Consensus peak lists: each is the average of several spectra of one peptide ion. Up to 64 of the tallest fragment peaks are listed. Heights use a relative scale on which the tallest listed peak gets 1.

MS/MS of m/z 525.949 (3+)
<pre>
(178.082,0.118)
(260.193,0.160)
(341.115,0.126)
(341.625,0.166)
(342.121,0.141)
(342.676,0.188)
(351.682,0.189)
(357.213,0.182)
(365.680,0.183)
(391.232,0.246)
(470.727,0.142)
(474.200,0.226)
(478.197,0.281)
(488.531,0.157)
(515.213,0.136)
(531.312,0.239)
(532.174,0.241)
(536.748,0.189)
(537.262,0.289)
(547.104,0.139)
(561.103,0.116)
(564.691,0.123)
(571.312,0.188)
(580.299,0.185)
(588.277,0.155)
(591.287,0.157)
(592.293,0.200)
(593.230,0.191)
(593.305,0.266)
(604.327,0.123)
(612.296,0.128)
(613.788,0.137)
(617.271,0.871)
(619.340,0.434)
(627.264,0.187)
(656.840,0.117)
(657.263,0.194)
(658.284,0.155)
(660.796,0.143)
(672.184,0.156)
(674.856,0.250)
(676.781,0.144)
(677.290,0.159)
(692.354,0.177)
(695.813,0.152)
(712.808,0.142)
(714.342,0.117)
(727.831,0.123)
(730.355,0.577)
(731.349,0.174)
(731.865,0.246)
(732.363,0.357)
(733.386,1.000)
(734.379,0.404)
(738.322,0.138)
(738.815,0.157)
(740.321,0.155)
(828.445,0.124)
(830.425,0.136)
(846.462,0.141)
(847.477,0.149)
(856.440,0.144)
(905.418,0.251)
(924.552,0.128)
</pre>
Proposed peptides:
1. IDHHNIINDLMLK (99%)
Theoretical neutral mass: 1574.8239 Da
Assigned peaks: 733.39 is y6; 617.27 is b5; 730.36 is b6; 619.34 is y5; 734.38 is y6 isotope; 732.36 is y12++ isotope; 391.23 is y3; 731.87 is y12++; 474.20 is internal-NDLM; 536.75 is b9++; 365.68 is b6++; 731.35 is b6 isotope; 260.19 is y2; 847.48 is y7 isotope; 470.73 is b8-NH3++; 846.46 is y7; 828.45 is y7-H2O

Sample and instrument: The sample was taken from Zea mays. Acquired with CID fragmentation.